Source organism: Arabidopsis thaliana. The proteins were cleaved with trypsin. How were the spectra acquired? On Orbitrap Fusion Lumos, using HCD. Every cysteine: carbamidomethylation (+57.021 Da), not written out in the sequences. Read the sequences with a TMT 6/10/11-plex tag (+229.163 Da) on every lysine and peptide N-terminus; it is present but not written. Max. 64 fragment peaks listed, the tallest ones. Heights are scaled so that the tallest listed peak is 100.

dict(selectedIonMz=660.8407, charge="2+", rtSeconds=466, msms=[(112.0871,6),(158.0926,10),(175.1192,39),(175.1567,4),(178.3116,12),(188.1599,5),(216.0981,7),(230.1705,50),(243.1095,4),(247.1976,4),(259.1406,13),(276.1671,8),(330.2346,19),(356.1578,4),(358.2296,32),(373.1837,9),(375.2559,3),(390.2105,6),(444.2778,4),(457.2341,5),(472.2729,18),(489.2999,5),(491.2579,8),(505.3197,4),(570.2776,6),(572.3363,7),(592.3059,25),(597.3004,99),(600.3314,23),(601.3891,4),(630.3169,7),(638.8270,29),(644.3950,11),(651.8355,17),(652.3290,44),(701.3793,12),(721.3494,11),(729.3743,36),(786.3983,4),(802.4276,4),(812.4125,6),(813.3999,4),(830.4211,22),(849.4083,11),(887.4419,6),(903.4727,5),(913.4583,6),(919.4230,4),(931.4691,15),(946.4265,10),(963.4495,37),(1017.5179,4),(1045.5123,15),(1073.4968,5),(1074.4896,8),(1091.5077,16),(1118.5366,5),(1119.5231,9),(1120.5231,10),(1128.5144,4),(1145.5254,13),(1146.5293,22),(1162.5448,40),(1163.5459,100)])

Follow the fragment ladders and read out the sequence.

Given a precursor m/z of 660.8407 and a charge of 2+, the neutral mass equals 1319.667 Da.

Series: y; read from: C-terminus; start: water plus a proton (19.018):
y1 175.1192: +156.1014 = R
y2 276.1671: +101.0479 = T
y3 390.2105: +114.0434 = N
y4 491.2579: +101.0474 = T
y5 592.3059: +101.0480 = T
y6 721.3494: +129.0435 = E
y7 849.4083: +128.0589 = Q
y8 963.4495: +114.0412 = N
MH+ exceeds the last y ion by 357.22, corresponding to Q with the terminal +229.16

b series (read from the N-terminus; start 1.007, a proton):
b1 358.2296: +357.2223 = Q with the terminal +229.16
b2 472.2729: +114.0433 = N
b3 600.3314: +128.0585 = Q
b4 729.3743: +129.0429 = E
b5 830.4211: +101.0468 = T
b6 931.4691: +101.0480 = T
b7 1045.5123: +114.0432 = N
From the last b ion up to MH+ less water: 257.15 = a gap that could be R + T

The sequence assigned to this spectrum is QNQETTNTR, and its computed mass is 1319.663 Da.

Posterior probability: 0.99
Identified fragments: [(112.0871, "imm(R-NH3)"), (158.0926, "y1-NH3"), (175.1192, "y1"), (216.0981, "internal-TN"), (230.1705, "intact tag"), (243.1095, "internal-NQ"), (259.1406, "y2-NH3"), (276.1671, "y2"), (330.2346, "a1"), (358.2296, "b1"), (373.1837, "y3-NH3"), (390.2105, "y3"), (444.2778, "a2"), (472.2729, "b2"), (491.2579, "y4"), (572.3363, "a3"), (592.3059, "y5"), (600.3314, "b3"), (651.8355, "prec-H2O²⁺"), (652.3290, "prec-NH3²⁺"), (701.3793, "a4"), (721.3494, "y6"), (729.3743, "b4"), (802.4276, "a5"), (812.4125, "b5-H2O"), (813.3999, "b5-NH3"), (830.4211, "b5"), (849.4083, "y7"), (903.4727, "a6"), (913.4583, "b6-H2O"), (931.4691, "b6"), (946.4265, "y8-NH3"), (963.4495, "y8"), (1017.5179, "a7"), (1045.5123, "b7")]